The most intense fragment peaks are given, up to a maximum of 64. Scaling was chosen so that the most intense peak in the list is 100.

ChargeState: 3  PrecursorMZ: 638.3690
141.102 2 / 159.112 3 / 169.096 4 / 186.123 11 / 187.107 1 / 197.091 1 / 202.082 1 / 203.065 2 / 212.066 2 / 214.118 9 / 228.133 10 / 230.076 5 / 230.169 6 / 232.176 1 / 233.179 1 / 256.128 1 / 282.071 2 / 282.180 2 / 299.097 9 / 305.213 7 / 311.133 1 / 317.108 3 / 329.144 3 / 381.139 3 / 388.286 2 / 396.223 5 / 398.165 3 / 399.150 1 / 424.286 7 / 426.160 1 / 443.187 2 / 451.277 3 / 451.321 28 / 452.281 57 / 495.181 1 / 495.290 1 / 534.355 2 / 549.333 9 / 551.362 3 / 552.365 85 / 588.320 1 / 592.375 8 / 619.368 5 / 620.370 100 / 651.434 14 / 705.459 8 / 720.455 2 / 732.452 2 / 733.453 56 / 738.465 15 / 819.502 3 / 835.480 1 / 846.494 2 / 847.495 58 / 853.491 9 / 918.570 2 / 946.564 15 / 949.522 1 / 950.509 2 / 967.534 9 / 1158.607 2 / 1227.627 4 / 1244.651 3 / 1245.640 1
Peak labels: 451.321 y1 | 552.365 y2 | 651.434 y3 | 738.465 y4 | 853.491 y5 | 967.534 y6 | 452.281 b1 | 549.333 b2 | 620.370 b3 | 733.453 b4 | 847.495 b5 | 946.564 b6 | 534.355 y2-H2O | 720.455 y4-H2O | 835.480 y5-H2O | 949.522 y6-H2O | 950.509 y6-NH3 | 1158.607 b8-NH3 | 1244.651 b9-H2O | 1245.640 b9-NH3 | 424.286 a1 | 592.375 a3 | 705.459 a4 | 819.502 a5 | 918.570 a6 | 141.102 internal PA-CO | 159.112 internal SV-CO | 169.096 internal PA | 186.123 internal NV-CO | 187.107 internal SV | 202.082 internal ND-CO | 203.065 internal DS | 214.118 internal NV | 228.133 internal IN | 230.076 internal ND | 282.180 internal PAI | 299.097 internal NDS-H2O | 317.108 internal NDS | 329.144 internal VND | 396.223 internal PAIN | 443.187 internal NVND | 495.290 internal PAINV | 305.213 tag ion
Top candidate: (tmtpro)-FPAINVNDSVTK(tmtpro)
Reliability: 0.99
Monoisotopic mass: 1912.0915 Da
Precursor error: -3.3 ppm
Bond coverage: 11 of 11
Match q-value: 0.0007
Stretches of unproven order: none

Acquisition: Digestion protease: trypsin. Which instrument? Orbitrap Exploris 480. Note that fragments of known charge are reported as if singly charged.